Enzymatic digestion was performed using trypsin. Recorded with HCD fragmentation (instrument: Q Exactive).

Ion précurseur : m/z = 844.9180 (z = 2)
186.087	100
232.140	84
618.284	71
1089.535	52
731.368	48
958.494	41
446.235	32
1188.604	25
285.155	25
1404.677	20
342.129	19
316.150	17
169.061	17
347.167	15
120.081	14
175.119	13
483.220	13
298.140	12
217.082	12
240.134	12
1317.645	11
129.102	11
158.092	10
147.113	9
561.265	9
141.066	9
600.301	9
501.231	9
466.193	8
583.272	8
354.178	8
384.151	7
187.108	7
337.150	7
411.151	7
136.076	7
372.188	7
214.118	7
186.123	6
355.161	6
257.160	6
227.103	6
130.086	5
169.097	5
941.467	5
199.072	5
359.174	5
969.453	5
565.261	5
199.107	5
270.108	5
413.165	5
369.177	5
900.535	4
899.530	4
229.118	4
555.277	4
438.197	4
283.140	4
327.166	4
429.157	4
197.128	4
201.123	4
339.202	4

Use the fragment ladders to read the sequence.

Precursor m/z = 844.9180, charge = 2+, neutral mass = 1687.821 Da.

Here is the y series, read from the C-terminus and starting from water plus a proton (19.018):
y1 175.119: +156.101 = R
y2 232.140: +57.021 = G
y3 347.167: +115.027 = D
y4 446.235: +99.068 = V
y5 561.265: +115.030 = D
y6 618.284: +57.019 = G
y7 731.368: +113.084 = L/I
y9 958.494: +227.126 = a gap that fits A + R, or L/I + N, or Q + V (order open)
y10 1089.535: +131.041 = M
y11 1188.604: +99.069 = V
y12 1317.645: +129.041 = E
y13 1404.677: +87.032 = S
What is left from the last y ion to MH+: 284.15 = a gap that fits Q + R (order open)

Take a proton (1.007) as the start and read the b series from the N-terminus:
b2 186.087: +185.080 = a gap that fits A + N, or G + Q (order open)
b3 285.155: +99.068 = V
b4 372.188: +87.033 = S
b5 501.231: +129.043 = E
b6 600.301: +99.070 = V

Together the steps give [185.080]VSEVM[227.126]LGDVDGR, with each open stretch written as its mass. Any L could be I.

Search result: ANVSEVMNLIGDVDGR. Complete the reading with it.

185.080 Da is AN, whose residues add up to 185.080.
227.126 Da is NL, whose residues add up to 227.127.
Total: 1687.820 Da calculated, 1687.821 Da from the precursor.

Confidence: 0.99
Peak labels:
158.092	a2
169.061	b2-NH3
169.097	internal VS-H2O
175.119	y1
186.087	b2
186.123	internal NV-CO
187.108	internal VS
199.072	internal SE-H2O
201.123	internal EV-CO
214.118	internal NV
217.082	internal SE
229.118	internal EV
232.140	y2
257.160	a3
285.155	b3
298.140	internal VSE-H2O
316.150	internal VSE
347.167	y3
354.178	b4-H2O
355.161	b4-NH3
359.174	internal MNL
372.188	b4
446.235	y4
483.220	b5-H2O
501.231	b5
561.265	y5
583.272	b6-NH3
600.301	b6
618.284	y6
731.368	y7
941.467	y9-NH3
958.494	y9
1089.535	y10
1188.604	y11
1317.645	y12
1404.677	y13